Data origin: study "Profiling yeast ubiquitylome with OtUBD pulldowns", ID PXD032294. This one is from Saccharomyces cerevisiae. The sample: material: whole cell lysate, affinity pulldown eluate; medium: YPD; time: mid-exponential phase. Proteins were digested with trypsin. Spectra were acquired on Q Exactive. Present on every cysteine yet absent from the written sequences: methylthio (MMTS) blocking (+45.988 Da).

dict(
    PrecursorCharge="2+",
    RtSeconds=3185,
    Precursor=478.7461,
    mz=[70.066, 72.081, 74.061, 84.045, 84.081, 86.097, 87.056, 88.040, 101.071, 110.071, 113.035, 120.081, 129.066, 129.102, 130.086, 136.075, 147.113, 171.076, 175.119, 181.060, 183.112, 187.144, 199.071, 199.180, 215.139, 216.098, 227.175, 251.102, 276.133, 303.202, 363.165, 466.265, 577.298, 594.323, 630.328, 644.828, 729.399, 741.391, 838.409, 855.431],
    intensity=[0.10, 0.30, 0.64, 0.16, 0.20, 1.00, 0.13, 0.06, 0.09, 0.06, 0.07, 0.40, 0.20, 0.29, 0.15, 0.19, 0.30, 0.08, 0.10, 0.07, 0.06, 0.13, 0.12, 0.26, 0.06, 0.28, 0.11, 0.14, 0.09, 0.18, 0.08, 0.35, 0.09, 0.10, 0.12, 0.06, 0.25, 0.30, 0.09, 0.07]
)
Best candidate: TNFQYGVK
Confidence: 99%
Calculated monoisotopic mass: 955.4763 Da | Precursor mass error: +1.4 ppm | Matched intensity: 61% | Protein: Eisosome protein 1 (EIS1, Q05050)
Ions assigned:
a1: 74.061
immonium F: 120.081
y4: 466.265
immonium V: 72.081
y6: 741.391
y1: 147.113
y1-18: 129.102
b2: 216.098
immonium K-17: 84.081
immonium Y: 136.075
y3: 303.202
immonium Q-17: 84.045
y1-17: 130.086
immonium N: 87.056
b2-17: 199.071
y5: 594.323
y5-17: 577.298
immonium Q: 101.071
int(FQ): 276.133
y7-17: 838.409
b3: 363.165
y7: 855.431